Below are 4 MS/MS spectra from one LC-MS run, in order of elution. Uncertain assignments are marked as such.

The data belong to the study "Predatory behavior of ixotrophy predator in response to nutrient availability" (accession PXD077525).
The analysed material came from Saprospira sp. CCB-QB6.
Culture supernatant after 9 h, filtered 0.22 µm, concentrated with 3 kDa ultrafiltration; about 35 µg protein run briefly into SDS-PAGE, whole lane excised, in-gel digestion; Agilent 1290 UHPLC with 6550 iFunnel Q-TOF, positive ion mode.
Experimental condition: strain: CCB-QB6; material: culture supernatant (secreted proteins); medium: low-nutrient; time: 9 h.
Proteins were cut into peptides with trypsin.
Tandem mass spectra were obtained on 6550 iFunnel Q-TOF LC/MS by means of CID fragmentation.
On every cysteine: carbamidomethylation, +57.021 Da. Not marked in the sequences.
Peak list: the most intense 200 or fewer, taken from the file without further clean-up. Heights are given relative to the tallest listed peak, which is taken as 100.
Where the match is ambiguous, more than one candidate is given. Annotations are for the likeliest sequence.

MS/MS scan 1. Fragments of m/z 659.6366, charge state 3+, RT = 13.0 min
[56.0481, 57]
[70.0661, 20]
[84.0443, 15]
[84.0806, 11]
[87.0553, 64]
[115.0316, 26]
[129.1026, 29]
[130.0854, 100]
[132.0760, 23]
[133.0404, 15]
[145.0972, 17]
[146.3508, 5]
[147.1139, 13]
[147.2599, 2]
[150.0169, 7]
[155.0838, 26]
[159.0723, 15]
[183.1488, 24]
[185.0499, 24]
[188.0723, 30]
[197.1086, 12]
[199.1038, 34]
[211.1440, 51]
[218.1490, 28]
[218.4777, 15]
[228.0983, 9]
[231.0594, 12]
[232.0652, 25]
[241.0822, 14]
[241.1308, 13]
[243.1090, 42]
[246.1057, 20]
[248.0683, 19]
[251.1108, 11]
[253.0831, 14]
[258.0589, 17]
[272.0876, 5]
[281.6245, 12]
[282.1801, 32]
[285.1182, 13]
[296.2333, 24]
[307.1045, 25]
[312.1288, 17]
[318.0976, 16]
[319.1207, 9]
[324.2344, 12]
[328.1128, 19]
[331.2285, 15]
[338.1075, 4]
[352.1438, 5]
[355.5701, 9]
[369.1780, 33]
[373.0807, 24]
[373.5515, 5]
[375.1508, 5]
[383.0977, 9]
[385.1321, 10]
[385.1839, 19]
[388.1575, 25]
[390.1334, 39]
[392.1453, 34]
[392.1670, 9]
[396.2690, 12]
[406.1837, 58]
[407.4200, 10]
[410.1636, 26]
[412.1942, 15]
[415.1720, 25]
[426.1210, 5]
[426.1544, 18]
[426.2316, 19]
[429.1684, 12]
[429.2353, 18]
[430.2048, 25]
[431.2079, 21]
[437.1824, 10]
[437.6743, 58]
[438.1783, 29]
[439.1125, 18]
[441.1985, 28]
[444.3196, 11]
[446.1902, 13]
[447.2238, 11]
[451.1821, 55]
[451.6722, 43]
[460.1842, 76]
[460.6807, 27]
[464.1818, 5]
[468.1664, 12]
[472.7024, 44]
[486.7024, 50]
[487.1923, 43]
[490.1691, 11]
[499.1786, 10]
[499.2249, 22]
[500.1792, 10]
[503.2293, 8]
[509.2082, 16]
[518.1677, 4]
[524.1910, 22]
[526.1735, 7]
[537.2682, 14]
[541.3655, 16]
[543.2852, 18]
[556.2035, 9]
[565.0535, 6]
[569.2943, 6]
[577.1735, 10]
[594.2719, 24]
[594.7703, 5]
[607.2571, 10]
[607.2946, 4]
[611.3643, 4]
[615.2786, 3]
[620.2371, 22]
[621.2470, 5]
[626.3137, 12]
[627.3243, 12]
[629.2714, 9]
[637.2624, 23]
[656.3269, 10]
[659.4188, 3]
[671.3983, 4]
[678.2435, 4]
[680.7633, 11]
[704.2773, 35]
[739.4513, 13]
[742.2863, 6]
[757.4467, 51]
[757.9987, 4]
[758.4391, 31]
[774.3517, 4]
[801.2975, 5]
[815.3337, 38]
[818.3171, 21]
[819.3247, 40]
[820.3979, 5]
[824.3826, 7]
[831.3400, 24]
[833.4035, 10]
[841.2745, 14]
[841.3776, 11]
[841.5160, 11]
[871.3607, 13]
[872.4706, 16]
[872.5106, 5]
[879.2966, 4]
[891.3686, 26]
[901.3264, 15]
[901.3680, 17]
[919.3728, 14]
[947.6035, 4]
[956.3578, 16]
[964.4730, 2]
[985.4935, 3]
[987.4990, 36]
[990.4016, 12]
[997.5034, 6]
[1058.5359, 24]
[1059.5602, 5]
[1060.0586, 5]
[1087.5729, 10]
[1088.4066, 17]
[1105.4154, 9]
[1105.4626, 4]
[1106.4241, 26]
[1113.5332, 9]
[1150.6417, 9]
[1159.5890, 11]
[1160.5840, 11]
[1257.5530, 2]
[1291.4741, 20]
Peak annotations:
y1 +K: 147.11
y2 +A: 218.15
y3 +L: 331.23
y4 +I: 444.32
y5 +P: 541.37
y7 +SQ[+0.9840]: 757.45
y8 +D: 872.47
y9 +D: 987.50
y10 +A: 1058.54
y11 +T: 1159.59
y14++ +CNN: 774.35
b4: 430.20
b6 +CN: 704.28
b7 +N: 818.32
b8 +T: 919.37
b8++: 460.18
b9 +A: 990.40
b10 +D: 1105.42
y1-H2O: 129.10
y1-NH3: 130.09
b4-H2O: 412.19
b7-NH3: 801.30
b8-H2O: 901.37
b8-H2O++: 451.18
b8-NH3++: 451.67
b9-H2O++: 486.70
b9-NH3++: 487.19
b10-NH3: 1088.41
b15-NH3++: 815.33
b16-H2O++: 871.36
a8: 891.37
internal-CNNT: 490.17
P immonium: 70.07
E-H2O immonium: 84.04
K-NH3 immonium: 84.08
N immonium: 87.06
y11 13C: 1160.58
Top hit: REGSCNNTADDSQ[+0.9840]PILAK (fairly high, 95%)
Theoretical neutral mass: 1975.8905 Da | Error: -1.3 ppm | Bond coverage: 12 of 17 | Order not fixed by the main ion series: R1-S4, C5-N6, S12-Q13

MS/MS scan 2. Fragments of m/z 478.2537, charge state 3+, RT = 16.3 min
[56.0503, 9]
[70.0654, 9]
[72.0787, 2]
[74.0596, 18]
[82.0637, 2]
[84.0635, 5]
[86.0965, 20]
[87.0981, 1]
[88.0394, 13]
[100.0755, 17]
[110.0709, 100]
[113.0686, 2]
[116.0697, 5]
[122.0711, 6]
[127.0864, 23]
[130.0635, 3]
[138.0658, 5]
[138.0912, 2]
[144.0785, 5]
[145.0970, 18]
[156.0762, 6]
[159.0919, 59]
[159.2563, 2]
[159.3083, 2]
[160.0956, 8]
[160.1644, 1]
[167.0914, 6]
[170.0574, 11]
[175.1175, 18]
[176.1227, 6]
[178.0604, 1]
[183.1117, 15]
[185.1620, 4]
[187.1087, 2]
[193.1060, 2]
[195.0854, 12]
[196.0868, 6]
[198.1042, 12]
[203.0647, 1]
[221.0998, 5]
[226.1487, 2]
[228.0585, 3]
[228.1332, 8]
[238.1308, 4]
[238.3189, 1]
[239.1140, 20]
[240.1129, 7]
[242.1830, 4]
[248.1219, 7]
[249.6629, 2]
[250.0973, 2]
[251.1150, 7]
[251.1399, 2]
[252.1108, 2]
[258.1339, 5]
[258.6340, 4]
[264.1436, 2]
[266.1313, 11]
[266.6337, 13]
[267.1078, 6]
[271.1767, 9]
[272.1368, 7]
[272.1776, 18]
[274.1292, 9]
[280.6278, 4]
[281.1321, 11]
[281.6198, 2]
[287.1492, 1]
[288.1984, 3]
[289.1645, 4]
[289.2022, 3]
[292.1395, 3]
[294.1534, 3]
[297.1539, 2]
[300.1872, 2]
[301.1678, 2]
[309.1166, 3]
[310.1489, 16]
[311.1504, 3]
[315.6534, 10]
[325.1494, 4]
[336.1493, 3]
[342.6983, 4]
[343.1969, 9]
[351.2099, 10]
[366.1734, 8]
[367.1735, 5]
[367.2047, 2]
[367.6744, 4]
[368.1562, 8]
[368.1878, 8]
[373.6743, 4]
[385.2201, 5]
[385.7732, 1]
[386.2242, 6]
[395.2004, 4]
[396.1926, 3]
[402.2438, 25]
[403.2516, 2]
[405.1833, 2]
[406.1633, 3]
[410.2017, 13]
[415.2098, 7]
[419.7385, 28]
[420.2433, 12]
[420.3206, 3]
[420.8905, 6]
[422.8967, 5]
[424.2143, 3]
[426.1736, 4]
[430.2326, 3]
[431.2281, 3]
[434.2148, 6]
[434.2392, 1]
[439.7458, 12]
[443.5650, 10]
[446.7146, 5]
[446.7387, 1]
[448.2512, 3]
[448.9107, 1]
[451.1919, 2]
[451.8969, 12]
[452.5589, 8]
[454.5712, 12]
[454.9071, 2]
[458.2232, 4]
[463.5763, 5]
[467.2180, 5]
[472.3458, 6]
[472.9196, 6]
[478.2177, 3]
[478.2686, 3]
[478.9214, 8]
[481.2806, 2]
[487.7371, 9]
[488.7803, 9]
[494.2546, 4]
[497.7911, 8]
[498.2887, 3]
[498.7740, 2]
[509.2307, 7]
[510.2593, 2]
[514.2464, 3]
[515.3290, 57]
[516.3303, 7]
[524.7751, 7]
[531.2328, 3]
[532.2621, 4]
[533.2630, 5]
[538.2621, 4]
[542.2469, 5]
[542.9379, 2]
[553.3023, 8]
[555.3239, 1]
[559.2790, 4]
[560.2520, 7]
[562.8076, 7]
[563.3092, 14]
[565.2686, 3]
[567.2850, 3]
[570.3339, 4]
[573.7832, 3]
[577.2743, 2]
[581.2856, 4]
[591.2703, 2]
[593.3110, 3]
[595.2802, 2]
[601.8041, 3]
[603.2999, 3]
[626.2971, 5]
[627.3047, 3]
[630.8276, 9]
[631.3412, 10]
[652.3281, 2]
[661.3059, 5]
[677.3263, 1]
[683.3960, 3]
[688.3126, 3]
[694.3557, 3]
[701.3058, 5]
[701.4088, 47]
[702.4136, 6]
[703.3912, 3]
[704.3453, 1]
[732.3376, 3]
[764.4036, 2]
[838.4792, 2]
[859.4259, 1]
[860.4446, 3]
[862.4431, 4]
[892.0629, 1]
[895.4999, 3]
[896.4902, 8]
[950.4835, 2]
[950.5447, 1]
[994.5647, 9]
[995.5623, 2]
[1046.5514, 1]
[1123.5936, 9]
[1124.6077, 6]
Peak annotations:
y1 +R: 175.12
y2 +L: 288.20
y3 +N: 402.24
y4 +L: 515.33
y5 +W: 701.41
y5++: 351.21
y6 +H: 838.48
y6++: 419.74
y7 +G: 895.50
y7++: 448.25
y8 +V: 994.56
y8++: 497.79
y9 +E: 1123.59
y10++ +H: 630.83
y10+++: 420.89
y11+++ +T: 454.57
b3 +ATH: 310.15
b5 +EV: 538.26
b6 +G: 595.28
b7 +H: 732.34
y2-NH3: 271.18
y3-NH3: 385.22
y5-NH3++: 342.70
y9-H2O++: 553.30
b3-H2O: 292.14
b6-H2O: 577.27
a2: 145.10
a6: 567.29
a7: 704.35
internal-GH-CO: 167.09
internal-GH: 195.09
internal-LN: 228.13
internal-TH: 239.11
internal-HE: 267.11
internal-VGH: 294.15
internal-THE: 368.16
V immonium: 72.08
T immonium: 74.06
L/I immonium: 86.10
H immonium: 110.07
W immonium: 159.09
W immonium 13C: 160.10
y1 13C: 176.12
b3 13C: 311.15
y6++ 13C: 420.24
y11+++ 13C: 454.91
y8++ 13C: 498.29
y4 13C: 516.33
y5 13C: 702.41
y8 13C: 995.56
Top hit: ATHEVGHWLNLR (high, 99%)
Theoretical neutral mass: 1431.7371 Da | Error: +1.5 ppm | Bond coverage: 11 of 11 | Cleavage: one end was not made by the enzyme | Order not fixed by the main ion series: none

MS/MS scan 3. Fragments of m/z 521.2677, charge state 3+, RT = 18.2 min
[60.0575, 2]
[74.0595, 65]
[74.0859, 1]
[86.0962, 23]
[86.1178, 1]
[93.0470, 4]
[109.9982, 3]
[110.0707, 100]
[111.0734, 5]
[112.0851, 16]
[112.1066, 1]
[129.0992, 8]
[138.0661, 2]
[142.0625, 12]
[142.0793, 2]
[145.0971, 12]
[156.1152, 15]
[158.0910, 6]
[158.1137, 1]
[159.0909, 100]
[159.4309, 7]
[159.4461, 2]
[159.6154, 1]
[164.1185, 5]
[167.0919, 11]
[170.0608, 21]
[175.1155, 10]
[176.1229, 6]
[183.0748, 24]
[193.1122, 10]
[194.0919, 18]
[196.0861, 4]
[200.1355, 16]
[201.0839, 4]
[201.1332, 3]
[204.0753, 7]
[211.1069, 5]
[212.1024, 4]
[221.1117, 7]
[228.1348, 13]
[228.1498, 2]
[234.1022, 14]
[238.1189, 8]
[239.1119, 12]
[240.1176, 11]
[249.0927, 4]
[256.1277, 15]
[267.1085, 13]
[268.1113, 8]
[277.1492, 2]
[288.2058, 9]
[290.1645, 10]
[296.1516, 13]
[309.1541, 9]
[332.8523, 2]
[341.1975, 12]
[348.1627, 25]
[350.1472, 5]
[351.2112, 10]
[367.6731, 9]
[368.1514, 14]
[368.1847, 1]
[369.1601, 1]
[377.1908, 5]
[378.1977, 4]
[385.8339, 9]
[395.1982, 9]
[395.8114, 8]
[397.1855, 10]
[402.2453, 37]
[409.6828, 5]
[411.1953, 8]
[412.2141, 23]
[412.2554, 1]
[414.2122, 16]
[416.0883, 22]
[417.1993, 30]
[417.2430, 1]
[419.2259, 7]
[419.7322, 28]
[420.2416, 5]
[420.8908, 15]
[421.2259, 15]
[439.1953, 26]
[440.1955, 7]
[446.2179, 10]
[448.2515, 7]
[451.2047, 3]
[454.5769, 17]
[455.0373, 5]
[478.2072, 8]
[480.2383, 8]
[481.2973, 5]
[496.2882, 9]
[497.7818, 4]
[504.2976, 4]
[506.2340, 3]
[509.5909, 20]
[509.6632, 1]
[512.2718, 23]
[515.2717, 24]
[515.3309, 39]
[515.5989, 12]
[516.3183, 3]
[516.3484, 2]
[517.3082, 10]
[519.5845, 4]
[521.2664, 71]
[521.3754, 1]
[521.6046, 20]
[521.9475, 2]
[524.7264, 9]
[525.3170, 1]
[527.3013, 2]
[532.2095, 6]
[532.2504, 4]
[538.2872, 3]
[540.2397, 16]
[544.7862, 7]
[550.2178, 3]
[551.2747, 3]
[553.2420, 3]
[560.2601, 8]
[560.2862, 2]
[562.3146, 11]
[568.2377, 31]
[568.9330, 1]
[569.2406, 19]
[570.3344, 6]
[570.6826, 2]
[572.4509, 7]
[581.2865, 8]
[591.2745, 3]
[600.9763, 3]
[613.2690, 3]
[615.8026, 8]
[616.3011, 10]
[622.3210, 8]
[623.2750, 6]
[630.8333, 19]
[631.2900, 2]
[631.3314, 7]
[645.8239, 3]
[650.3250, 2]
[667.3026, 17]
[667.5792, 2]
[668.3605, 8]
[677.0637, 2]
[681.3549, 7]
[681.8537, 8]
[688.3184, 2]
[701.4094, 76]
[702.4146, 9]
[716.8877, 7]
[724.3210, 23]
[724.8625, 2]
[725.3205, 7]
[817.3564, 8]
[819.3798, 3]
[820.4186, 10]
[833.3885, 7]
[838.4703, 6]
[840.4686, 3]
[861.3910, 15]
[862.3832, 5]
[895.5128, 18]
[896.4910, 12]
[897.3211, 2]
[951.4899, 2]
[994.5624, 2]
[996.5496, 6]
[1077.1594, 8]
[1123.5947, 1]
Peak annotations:
y1 +R: 175.12
y2 +L: 288.21
y3 +N: 402.25
y4 +L: 515.33
y5 +W: 701.41
y5++: 351.21
y6 +H: 838.47
y6++: 419.73
y7++ +G: 448.25
y8 +V: 994.56
y8++: 497.78
y9 +E: 1123.59
y9++: 562.31
y10++ +H: 630.83
y10+++: 420.89
y11++ +T: 681.35
y11+++: 454.58
y12++ +A: 716.89
b2 +[+27.9949]-TA: 201.08
b4 +TH: 439.20
b5 +E: 568.24
b6 +V: 667.30
b7 +G: 724.32
b8 +H: 861.39
y1-NH3: 158.09
y3-NH3++: 193.11
y10-NH3++: 622.32
b2-H2O: 183.07
b5-H2O: 550.22
a5: 540.24
a8: 833.39
prec-H2O+++: 515.27
prec-NH3+++: 515.60
prec+++: 521.27
internal-LN: 228.13
internal-HE: 267.11
internal-WLN: 414.21
internal-VGHW: 480.24
internal-WLNL: 527.30
internal-HWLN: 551.27
T immonium: 74.06
L/I immonium: 86.10
H immonium: 110.07
W immonium: 159.09
H immonium 13C: 111.07
y10+++ 13C: 421.23
b4 13C: 440.20
prec+++ 13C: 521.60
b5 13C: 569.24
y10++ 13C: 631.33
y11++ 13C: 681.85
y5 13C: 702.41
b7 13C: 725.32
Top hit: [+27.9949]-TATHEVGHWLNLR (medium, 65%); else T[+27.9949]ATHEVGHWLNLR (very low, 25%)

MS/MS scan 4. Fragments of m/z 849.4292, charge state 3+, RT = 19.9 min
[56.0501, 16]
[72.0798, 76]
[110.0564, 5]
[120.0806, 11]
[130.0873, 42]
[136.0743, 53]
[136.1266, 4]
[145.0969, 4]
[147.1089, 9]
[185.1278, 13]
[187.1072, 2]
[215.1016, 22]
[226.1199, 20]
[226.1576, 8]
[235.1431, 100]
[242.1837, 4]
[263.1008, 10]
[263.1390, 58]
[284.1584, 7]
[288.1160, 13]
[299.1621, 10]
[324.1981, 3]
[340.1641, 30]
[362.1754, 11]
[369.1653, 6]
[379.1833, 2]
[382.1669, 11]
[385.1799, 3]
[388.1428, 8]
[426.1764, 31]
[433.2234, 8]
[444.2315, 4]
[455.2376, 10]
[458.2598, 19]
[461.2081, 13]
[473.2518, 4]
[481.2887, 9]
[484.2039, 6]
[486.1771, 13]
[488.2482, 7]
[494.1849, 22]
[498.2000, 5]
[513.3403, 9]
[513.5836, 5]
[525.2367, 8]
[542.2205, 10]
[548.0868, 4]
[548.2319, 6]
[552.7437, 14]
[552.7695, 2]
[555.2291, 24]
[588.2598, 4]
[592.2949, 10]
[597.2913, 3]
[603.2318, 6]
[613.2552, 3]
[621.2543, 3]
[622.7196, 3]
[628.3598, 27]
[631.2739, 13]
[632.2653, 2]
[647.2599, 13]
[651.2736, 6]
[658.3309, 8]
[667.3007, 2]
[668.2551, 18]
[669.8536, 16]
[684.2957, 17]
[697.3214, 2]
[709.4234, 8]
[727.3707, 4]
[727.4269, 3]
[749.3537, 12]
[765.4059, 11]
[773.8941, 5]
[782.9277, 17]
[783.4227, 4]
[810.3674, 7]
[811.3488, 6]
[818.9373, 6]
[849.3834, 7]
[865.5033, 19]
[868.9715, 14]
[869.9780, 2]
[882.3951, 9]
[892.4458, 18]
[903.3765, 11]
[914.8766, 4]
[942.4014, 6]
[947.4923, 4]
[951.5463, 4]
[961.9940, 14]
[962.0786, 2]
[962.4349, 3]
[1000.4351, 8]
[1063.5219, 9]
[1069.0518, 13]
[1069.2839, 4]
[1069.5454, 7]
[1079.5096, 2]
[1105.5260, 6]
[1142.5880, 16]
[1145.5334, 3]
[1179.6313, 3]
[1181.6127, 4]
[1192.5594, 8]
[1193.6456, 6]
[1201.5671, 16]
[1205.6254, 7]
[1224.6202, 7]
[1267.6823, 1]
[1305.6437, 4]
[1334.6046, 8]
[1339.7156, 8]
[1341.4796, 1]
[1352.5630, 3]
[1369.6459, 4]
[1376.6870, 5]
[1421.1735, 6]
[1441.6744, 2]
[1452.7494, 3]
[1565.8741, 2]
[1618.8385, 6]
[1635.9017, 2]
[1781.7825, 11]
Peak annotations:
y5: 513.34
y6 +D: 628.36
y7 +V: 727.43
y9 +SH: 951.55
y15++: 782.93
y16 +A: 1635.90
y17++ +T: 868.97
y19++ +DA: 961.99
y21++ +DV: 1069.05
y22++ +F: 1142.59
b2 +VY: 263.14
b4 +FD: 525.24
b7 +VDA: 810.37
y1-NH3: 130.09
y7-H2O: 709.42
y16-NH3: 1618.84
b11-H2O: 1192.56
a2: 235.14
V immonium: 72.08
F immonium: 120.08
Y immonium: 136.07
y15++ 13C: 783.42
y21++ 13C: 1069.55
Top hit: VYFDVDATAIN[+0.9840]ASNISHVDGPVLK (low, 45%); else VYFDVDATAINASN[+0.9840]ISHVDGPVLK (low, 40%)